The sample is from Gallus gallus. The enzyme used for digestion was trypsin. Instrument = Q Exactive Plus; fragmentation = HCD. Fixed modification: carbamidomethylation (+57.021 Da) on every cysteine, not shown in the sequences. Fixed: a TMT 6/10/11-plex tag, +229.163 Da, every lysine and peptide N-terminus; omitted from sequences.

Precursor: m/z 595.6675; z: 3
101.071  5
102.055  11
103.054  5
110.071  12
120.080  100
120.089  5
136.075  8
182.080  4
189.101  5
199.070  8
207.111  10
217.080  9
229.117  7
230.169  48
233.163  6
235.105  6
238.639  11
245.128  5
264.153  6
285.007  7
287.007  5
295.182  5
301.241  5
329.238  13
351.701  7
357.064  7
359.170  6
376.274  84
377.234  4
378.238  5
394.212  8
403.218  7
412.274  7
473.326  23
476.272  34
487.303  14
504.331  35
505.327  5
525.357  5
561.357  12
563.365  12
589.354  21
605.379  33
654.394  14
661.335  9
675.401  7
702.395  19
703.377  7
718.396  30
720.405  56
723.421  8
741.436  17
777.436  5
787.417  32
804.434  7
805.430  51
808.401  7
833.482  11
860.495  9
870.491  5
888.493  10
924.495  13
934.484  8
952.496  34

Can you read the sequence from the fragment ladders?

At charge 3+, a precursor m/z of 595.6675 gives a neutral mass of 1783.981 Da.

y-ion ladder, read starting at the C-terminus, from H2O plus a proton (19.018):
y1 376.274: +357.256 = K(+229.16)
y2 504.331: +128.057 = Q
y3 605.379: +101.048 = T
y4 720.405: +115.026 = D
y5 833.482: +113.077 = L/I
MH+ - last y ion: 951.51 = residues left unassigned

b series, read from the N-terminus, beginning at a proton (1.007):
b1 329.238: +328.231 = V with the terminal +229.16
b2 476.272: +147.034 = M(+15.99)
b3 589.354: +113.082 = L/I
b4 718.396: +129.042 = E
b5 805.430: +87.034 = S
b6 952.496: +147.066 = F

Matched to VM[+15.9949]LESFIDTQK, 1783.980 Da calc. Caveat: nothing in these steps tells L from I.

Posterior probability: 99%
Annotated peaks: Imm-Q = 101.071, Imm-E = 102.055, Imm-F = 120.080, int ES-H2O = 199.070, int SF-CO = 207.111, int ES = 217.080, int ID = 229.117, tag ion = 230.169, int SF = 235.105, a1 = 301.241, b1 = 329.238, y4-H2O^2 = 351.701, y1 = 376.274, b2-CH4SO = 412.274, b2 = 476.272, y2-NH3 = 487.303, y2 = 504.331, b3-CH4SO = 525.357, a3 = 561.357, b3 = 589.354, y3 = 605.379, b4-CH4SO = 654.394, y4-H2O = 702.395, y4-NH3 = 703.377, b4 = 718.396, y4 = 720.405, a5 = 777.436, b5-H2O = 787.417, b5 = 805.430, y5 = 833.482, b6-CH4SO = 888.493, a6 = 924.495, b6-H2O = 934.484, b6 = 952.496